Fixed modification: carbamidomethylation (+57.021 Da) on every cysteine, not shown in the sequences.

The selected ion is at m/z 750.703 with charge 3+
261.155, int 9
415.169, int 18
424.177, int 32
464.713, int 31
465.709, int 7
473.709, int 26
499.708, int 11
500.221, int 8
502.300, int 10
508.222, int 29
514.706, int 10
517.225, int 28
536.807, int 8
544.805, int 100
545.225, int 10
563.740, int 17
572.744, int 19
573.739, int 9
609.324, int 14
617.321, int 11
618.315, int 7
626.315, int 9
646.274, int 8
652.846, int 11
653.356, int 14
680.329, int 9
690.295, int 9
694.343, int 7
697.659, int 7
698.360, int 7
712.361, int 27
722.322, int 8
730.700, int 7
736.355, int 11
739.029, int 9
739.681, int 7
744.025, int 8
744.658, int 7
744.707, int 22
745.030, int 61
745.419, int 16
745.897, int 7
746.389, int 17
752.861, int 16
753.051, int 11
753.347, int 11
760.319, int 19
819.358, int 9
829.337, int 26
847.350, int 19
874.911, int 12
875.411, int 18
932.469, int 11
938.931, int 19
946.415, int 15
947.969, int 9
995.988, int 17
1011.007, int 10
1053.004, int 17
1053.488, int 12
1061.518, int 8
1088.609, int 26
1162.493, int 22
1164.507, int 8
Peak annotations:
- y(2), 261.155
- b(8)-18^2, 415.169
- b(8)^2, 424.177
- b(9)-18^2, 464.713
- b(9)^2, 473.709
- y(4), 502.300
- b(10)-18^2, 508.222
- b(10)^2, 517.225
- y(9)^2, 544.805
- b(5), 545.225
- b(11)-18^2, 572.744
- y(10)^2, 609.324
- y(5), 617.321
- b(6), 646.274
- y(11)^2, 652.846
- y(19)^3, 712.361
- precursor-18^3, 744.707
- precursor-17^3, 745.030
- y(6), 745.419
- y(13)^2, 745.897
- b(14)^2, 753.347
- b(7), 760.319
- a(8), 819.358
- b(8)-18, 829.337
- b(8), 847.350
- b(16)^2, 874.911
- b(16)^2+i, 875.411
- y(17)^2, 932.469
- b(17)^2, 938.931
- b(9), 946.415
- y(9), 1088.609
- b(11), 1162.493
Hits:
- DRDSATNSVSEPFVKDQINK [confident]
Mods: none; Formula: C94H152N28O36; Monoisotopic mass: 2249.0924 Da; Share of listed intensity explained: 68%; Bond coverage: 14 of 19; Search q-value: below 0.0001; Residues whose order the peaks leave open: R2-D3, S4-A5, P12-V14, N19-K20

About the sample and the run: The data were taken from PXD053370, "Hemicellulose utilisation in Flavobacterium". The sample was sourced from Flavobacterium sp. F52. Cultures harvested at mid-late growth, lysed by boiling in LDS buffer, single SDS-PAGE gel band excised, reduced/alkylated, trypsin digested; nanoLC-ESI-MS/MS on Orbitrap Fusion, 60 min gradient, 25 cm column; MaxQuant LFQ. Sample conditions: strain: DSM2064 (UW101); material: whole cells; medium: minimal A medium with xyloglucan. Enzyme: trypsin. The instrument used was Orbitrap Fusion.